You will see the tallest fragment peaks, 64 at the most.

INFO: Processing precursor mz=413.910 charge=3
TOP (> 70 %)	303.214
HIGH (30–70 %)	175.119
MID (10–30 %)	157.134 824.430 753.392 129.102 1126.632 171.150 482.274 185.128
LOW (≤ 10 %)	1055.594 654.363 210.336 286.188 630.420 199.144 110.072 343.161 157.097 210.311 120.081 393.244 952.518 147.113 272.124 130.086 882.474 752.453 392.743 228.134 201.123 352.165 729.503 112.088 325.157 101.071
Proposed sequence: IAGVDIPRDKR [0.99]
PTMs: none | Formula: C53H94N18O16 | Cleavages seen: 5 of 10 | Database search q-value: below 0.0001 | From protein: Small ribosomal subunit protein uS13 (rpsM, P20282) | Location: 4-14 | Taxon: Bacillus subtilis
Annotated peaks: 112.09: Imm-R-NH3 | 129.10: internal-GV-CO | 157.10: internal-GV | 157.13: a2 | 175.12: y1 | 185.13: b2 | 228.13: internal-AGV | 272.12: internal-GVD | 286.19: y2-NH3 | 303.21: y2 | 343.16: internal-AGVD | 392.74: y6 2+ | 482.27: internal-DIPR | 654.36: y5-NH3 | 882.47: y7-NH3 | 1055.59: y9 | 1126.63: y10

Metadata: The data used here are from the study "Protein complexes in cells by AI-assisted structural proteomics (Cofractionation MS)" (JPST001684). Derived from Bacillus subtilis subsp. subtilis str. 168. Sample details: strain: 168. Digestion protease: trypsin. Spectra from Q Exactive.